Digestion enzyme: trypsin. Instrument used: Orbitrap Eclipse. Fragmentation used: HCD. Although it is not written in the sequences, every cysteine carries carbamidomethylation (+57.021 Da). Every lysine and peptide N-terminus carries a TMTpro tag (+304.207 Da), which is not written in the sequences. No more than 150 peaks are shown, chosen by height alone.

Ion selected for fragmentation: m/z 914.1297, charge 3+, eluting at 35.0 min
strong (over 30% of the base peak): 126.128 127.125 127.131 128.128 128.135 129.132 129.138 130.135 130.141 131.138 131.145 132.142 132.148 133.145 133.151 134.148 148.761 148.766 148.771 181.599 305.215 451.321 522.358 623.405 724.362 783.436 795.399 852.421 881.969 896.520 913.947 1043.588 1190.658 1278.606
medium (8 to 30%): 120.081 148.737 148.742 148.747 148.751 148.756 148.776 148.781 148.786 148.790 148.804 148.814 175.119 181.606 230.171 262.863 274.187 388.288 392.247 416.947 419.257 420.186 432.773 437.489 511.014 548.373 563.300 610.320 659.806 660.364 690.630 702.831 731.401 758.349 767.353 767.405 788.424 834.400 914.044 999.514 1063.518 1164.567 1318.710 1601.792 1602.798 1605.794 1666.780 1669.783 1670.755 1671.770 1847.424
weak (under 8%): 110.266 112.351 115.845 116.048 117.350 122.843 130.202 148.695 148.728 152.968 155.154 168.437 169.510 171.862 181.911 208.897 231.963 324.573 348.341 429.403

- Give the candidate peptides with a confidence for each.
    SM(ox)ANAGPNTNGSQFFICTAK (0.99)

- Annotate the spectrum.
  immonium F 120.08, reporter 126.13, reporter 127.13, reporter 127.13, reporter 128.13, reporter 128.14, reporter 129.13, reporter 129.14, reporter 130.14, reporter 130.14, reporter 131.14, reporter 131.15, reporter 132.14, reporter 132.15, reporter 133.15, reporter 133.15, reporter 134.15, intact tag 305.22, b1 392.25, GSQF internal 420.19, y1 451.32, y2 522.36, b3 610.32, y3 623.41, b4-CH4SO 660.36, b4 724.36, b5-CH4SO 731.40, a5 767.41, y4 783.44, b6-CH4SO 788.42, b5 795.40, b6 852.42, y5 896.52, b8-CH4SO 999.51, y6 1043.59, b8 1063.52, b9 1164.57, y7 1190.66, b10 1278.61, y8 1318.71